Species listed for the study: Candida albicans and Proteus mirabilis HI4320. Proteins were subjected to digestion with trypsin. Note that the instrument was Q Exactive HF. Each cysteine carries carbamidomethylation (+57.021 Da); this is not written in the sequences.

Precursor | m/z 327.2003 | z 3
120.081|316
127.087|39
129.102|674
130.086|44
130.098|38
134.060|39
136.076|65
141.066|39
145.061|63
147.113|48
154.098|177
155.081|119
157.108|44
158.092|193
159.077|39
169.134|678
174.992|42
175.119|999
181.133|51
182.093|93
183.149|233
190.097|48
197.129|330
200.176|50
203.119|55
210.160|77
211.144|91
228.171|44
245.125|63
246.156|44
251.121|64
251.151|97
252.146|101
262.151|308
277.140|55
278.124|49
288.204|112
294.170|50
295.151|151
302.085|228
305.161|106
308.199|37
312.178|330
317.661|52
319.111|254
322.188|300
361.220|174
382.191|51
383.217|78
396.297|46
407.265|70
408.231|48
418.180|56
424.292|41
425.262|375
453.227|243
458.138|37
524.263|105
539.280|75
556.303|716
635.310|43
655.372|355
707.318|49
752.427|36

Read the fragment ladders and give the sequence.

Converting the precursor at m/z 327.2003 (3+) to neutral mass gives 978.579 Da.

The y-ion series, read from the C-terminus, with a start of 19.018 (water plus a proton):
y1 175.119: +156.101 = R
y2 312.178: +137.059 = H
y3 425.262: +113.084 = L/I
y4 556.303: +131.041 = M
y5 655.372: +99.069 = V
y6 752.427: +97.055 = P
Subtracting the last y ion from MH+: 227.16 = a gap that could be K + V

The b ladder begins at 1.007 (a proton) and is read from the N-terminus:
b2 228.171: +227.164 = a gap that could be K + V
b4 424.292: +196.121 = a gap that could be P + V

Putting the steps together: <227.164>PVMLHR. This is not a full sequence. Read L as L or I.

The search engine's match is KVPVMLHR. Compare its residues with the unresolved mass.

227.164: KV, 227.163 by calculation
Calculated mass 978.580 Da; observed 978.579 Da.

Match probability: 99%
Fragment ions:
157.108: y1-H2O+
158.092: y1-NH3+
175.119: y1+
200.176: a2+
210.160: b2-H2O+
211.144: b2-NH3+
228.171: b2+
294.170: y2-H2O+
295.151: y2-NH3+
308.199: b3-NH3+
312.178: y2+
382.191: internal MLH
396.297: a4+
407.265: b4-NH3+
424.292: b4+
425.262: y3+
539.280: y4-NH3+
556.303: y4+
655.372: y5+
752.427: y6+